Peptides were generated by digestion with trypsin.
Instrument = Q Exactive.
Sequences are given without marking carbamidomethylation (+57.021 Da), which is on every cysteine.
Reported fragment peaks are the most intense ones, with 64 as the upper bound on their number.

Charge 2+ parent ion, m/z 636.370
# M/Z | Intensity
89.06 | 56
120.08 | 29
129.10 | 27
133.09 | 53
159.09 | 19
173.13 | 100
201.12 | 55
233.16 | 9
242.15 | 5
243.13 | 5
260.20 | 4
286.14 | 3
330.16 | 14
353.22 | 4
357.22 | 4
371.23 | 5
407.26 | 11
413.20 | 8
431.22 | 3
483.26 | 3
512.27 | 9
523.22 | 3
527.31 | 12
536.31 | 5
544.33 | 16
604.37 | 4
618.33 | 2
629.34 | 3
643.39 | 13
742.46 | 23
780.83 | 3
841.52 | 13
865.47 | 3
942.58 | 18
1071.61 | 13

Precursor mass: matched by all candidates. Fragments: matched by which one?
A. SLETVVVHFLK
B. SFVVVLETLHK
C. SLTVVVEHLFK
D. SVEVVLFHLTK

SLETVVVHFLK, labeled A. The b and y ion matches total 14 for A, 0 for B, 6 for C and 0 for D.

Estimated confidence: 99%
Peaks accounted for: 173.13 -> a_2, 201.12 -> b_2, 120.08 -> F immonium, 129.10 -> y_1-H2O, 742.46 -> y_6, 942.58 -> y_8, 544.33 -> y_4, 330.16 -> b_3, 1071.61 -> y_9, 841.52 -> y_7, 643.39 -> y_5, 407.26 -> y_3, 512.27 -> b_5-H2O, 413.20 -> b_4-H2O, 243.13 -> internal-LE, 536.31 -> y_9(2+), 260.20 -> y_2, 431.22 -> b_4, 629.34 -> b_6, 865.47 -> b_8